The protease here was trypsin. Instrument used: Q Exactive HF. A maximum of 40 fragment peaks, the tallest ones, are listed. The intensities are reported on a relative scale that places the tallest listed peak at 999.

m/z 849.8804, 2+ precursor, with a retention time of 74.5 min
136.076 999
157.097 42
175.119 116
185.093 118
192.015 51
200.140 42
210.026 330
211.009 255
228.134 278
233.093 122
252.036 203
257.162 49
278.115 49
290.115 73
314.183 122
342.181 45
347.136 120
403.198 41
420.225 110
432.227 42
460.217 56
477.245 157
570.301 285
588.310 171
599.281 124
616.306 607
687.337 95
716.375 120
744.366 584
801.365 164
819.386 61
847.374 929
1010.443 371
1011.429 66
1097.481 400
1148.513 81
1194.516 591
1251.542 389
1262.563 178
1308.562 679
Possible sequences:
#1 GGLYGGPSYCGAPTS[+27.9949]QR | 0.20
#2 GGLYGGPSYCGAPT[+27.9949]SQR | 0.15
Precursor neutral mass: 1697.746 Da
Annotated peaks (top candidate): 175.119 y1, 616.306 y5, 687.337 y6, 744.366 y7, 847.374 y8, 1010.443 y9, 1097.481 y10, 1194.516 y11, 1251.542 y12, 1308.562 y13, 228.134 b3, 599.281 y5-NH3, 200.140 a3, 157.097 internal PS-CO, 185.093 internal PS, 278.115 internal YGG, 136.076 Imm-Y